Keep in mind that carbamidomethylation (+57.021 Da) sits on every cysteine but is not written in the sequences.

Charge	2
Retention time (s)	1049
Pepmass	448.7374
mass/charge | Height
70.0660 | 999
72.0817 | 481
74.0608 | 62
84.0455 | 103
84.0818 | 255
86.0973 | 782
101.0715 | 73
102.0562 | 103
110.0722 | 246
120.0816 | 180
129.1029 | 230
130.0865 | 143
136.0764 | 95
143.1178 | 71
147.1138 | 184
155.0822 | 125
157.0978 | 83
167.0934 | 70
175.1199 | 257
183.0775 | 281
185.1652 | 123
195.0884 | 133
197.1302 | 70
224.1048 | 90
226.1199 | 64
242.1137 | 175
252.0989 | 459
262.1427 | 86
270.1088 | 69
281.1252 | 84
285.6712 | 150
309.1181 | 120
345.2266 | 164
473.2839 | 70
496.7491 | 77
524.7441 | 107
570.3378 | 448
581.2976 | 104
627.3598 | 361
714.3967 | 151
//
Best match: (+27.99)-GPSGPQGIR
Certainty: fairly high
Modified residues: formylation on the N-terminus | Monoisotopic mass: 895.4512 Da | Source protein: Collagen alpha-2(I) chain (COL1A2, P08123) | Species: Homo sapiens | Precursor neutral mass: 895.460 Da | Order not shown by the fragments: G1-P2, G7-I8
Peak assignments: 175.1199 -> y1, 345.2266 -> y3, 473.2839 -> y4, 570.3378 -> y5, 285.6712 -> y5++, 627.3598 -> y6, 714.3967 -> y7, 183.0775 -> b2, 270.1088 -> b3, 252.0989 -> b3-H2O, 309.1181 -> b4-H2O, 155.0822 -> a2, 242.1137 -> a3, 226.1199 -> internal PQ, 70.0660 -> immonium P, 84.0455 -> immonium Q-NH3, 86.0973 -> immonium L/I, 101.0715 -> immonium Q

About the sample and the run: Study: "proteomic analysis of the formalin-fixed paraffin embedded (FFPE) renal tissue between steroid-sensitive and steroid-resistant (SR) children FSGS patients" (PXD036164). Sample source (organism): Homo sapiens. For digestion, trypsin was used. Mass spectrometer Q Exactive HF, fragmentation HCD.